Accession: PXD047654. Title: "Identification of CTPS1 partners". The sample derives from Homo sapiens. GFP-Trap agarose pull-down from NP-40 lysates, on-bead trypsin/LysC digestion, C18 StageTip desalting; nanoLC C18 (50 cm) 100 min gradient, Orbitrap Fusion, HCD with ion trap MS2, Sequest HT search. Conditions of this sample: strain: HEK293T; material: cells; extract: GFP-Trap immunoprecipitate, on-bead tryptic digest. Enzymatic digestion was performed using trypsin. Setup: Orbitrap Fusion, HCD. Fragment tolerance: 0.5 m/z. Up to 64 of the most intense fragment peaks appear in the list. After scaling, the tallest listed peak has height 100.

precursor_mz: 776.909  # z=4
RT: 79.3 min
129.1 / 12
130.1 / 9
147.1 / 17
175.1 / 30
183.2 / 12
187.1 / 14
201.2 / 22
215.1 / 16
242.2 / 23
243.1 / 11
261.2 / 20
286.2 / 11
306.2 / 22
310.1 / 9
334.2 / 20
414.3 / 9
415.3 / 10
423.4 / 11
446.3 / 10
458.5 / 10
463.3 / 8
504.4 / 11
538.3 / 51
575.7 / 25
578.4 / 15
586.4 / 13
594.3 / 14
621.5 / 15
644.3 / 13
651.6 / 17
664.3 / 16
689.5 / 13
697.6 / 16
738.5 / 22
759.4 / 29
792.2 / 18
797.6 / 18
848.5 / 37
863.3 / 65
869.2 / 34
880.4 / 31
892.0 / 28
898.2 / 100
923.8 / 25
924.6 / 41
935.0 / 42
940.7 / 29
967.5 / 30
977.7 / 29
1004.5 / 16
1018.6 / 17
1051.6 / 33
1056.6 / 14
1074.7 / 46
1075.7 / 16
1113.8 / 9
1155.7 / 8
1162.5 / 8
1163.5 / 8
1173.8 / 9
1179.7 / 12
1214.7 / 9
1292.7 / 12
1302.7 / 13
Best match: GDLQSTLLEGHGTAPPDLDLSAINDKSIVK
Confidence: 0.99
Formula: C134H222N36O48; Calculated monoisotopic mass: 3103.6037 Da; Explained intensity: 35%; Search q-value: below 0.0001; From protein: HAUS augmin-like complex subunit 8 (HAUS8, Q9BT25); Position in protein: 85-114; Observed mass: 3103.607 Da
Annotation: 147.1 is y1 +K; 446.3 is y4 +SIV; 689.5 is y6 +DK; 538.3 is y10^2+; 594.3 is y11^2+ +L; 863.3 is y16^2+; 977.7 is y19^2+ +GTA; 797.6 is y23^3+; 869.2 is y25^3+ +TL; 286.2 is b3 +GDL; 414.3 is b4 +Q; 129.1 is y1-H2O; 1056.6 is y10-H2O; 1292.7 is b13-NH3; 898.2 is y26^3+ or y17^2+; 1074.7 is y10 or y21^2+; 1302.7 is y12 or y25^2+